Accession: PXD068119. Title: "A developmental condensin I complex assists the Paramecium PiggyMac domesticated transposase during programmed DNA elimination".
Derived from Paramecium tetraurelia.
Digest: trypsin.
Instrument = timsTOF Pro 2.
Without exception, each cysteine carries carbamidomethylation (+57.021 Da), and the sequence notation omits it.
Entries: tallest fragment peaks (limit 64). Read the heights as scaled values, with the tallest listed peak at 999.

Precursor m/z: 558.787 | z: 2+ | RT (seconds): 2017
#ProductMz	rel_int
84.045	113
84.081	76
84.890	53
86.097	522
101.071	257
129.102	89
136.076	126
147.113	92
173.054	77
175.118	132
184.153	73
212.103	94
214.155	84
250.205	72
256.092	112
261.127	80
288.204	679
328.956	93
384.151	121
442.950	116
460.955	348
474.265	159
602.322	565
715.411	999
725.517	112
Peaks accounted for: [(715.41, "y6"), (288.20, "y2"), (602.32, "y5"), (86.10, "imm L/I"), (101.07, "imm Q"), (474.27, "y4"), (175.12, "y1"), (384.15, "b4-H2O"), (84.05, "imm Q-NH3"), (256.09, "b3-H2O"), (173.05, "b2")]
Candidates: {"DGTQLQADIR": "99%"}
Molecular formula: C45H77N15O18
Matched intensity: 71%
Cleavages seen: 6 of 9